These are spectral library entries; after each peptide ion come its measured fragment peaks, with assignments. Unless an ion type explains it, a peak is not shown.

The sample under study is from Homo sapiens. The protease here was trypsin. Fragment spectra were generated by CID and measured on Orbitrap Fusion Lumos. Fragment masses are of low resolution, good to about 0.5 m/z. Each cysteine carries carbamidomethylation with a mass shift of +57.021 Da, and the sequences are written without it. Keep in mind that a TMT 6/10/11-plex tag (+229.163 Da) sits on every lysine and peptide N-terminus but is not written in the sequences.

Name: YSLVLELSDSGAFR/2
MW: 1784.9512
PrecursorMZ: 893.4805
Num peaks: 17
376.2 13 y3-NH3
537.3 100 y5
593.4 22 b3
692.4 37 b4
739.3 22 y7
805.5 24 b5
852.4 24 y8
853.5 15 y8 M+1
884.5 23 p-H2O^2
934.5 29 b6
935.5 14 b6 M+1
1047.7 35 b7
1094.5 49 y10
1095.4 13 y10 M+1
1193.6 50 y11
1249.7 90 b9
1393.7 36 y13
Conf.: 99%

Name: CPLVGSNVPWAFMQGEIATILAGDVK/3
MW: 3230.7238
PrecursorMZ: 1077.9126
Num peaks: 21
376.3 29 y1
475.4 29 y2
590.3 24 y3
591.4 9 y3 M+1
647.5 100 y4
648.4 37 y4 M+1
699.4 13 b4
718.4 49 y5
719.4 14 y5 M+1
831.5 77 y6
832.6 30 y6 M+1
944.7 11 y7
1045.6 16 y8
1046.8 12 y8 M+1
1056.6 80 b8
1057.6 48 b8 M+1
1116.8 12 y9
1322.8 14 b10-NH3
1410.7 7 b11
1557.8 11 b12
1558.7 13 b12 M+1
Conf.: 99%

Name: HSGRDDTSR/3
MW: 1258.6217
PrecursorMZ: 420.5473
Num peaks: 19
158.2 3 y1-NH3
175.2 10 y1
262.2 6 y2
334.3 11 b4^2
345.3 4 y3-H2O
363.3 54 y3
364.3 4 y3 M+1
367.3 11 b1
375.3 3 y6^2
391.9 26 b5^2
414.7 82 p-H2O^3
447.4 9 y8^2
449.4 100 b6^2
478.2 18 y4
499.8 7 b7^2
511.4 3 b3
534.4 14 b8-H2O^2
543.4 27 b8^2
593.3 12 y5
Conf.: 99%